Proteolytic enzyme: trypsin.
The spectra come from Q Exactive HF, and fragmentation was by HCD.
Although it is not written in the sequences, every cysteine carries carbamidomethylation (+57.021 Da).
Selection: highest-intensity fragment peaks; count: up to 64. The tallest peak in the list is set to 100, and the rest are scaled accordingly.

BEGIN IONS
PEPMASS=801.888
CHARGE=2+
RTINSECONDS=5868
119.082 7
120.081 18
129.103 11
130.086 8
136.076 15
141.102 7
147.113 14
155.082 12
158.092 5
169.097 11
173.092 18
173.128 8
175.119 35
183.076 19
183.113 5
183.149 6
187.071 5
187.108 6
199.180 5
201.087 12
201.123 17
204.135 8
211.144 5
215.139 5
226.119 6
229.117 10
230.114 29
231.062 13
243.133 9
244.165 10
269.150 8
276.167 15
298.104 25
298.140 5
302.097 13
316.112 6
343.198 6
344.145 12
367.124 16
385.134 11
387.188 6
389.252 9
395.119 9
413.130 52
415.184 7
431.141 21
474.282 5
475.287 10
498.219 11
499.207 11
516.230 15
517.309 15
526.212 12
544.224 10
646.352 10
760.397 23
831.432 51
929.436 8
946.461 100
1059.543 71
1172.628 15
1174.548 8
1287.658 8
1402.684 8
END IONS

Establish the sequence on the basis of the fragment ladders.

From precursor m/z 801.888 and charge 2+, the neutral mass comes to 1601.761 Da.

y fragments, read from the C-terminus, starting with one water and one proton (19.018):
y1 175.119: +156.101 = R
y2 276.167: +101.048 = T
y3 389.252: +113.085 = L/I
y4 517.309: +128.057 = Q
y5 646.352: +129.043 = E
y6 760.397: +114.045 = N
y7 831.432: +71.035 = A
y8 946.461: +115.029 = D
y9 1059.543: +113.082 = L/I
y10 1172.628: +113.085 = L/I
y11 1287.658: +115.030 = D
y12 1402.684: +115.026 = D
Whole peptide (MH+) minus the last y ion: 200.08 = a gap (could be A + E, in either order)

Series: b; read from: N-terminus; start: a proton (1.007):
b2 201.087: +200.080 = a gap (could be A + E, in either order)
b3 316.112: +115.025 = D
b4 431.141: +115.029 = D
b5 544.224: +113.083 = L/I

From these steps alone: [200.080]DDLLDANEQLTR. L is written for L/I.

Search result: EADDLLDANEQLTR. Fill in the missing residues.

EA accounts for the 200.080 gap (calc. 200.080).
Calculated mass 1601.753 Da; observed 1601.761 Da.

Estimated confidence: confident
Fragment ions: y8 (946.461) | y9 (1059.543) | b4-H2O (413.130) | y7 (831.432) | y1 (175.119) | b3-H2O (298.104) | y6 (760.397) | b4 (431.141) | b2-H2O (183.076) | a2 (173.092) | internal DL-CO (201.123) | y10 (1172.628) | a5 (516.230) | y4 (517.309) | y2 (276.167) | internal DD (231.062) | internal ADD (302.097) | b2 (201.087) | internal DDL (344.145) | b5-H2O (526.212) | b5 (544.224) | y5 (646.352) | internal DL (229.117) | y3 (389.252) | y11 (1287.658) | y12 (1402.684) | y8-NH3 (929.436) | internal ADDL (415.184) | internal QLT (343.198) | b3 (316.112) | internal AD (187.071) | y1-NH3 (158.092) | internal LT (215.139)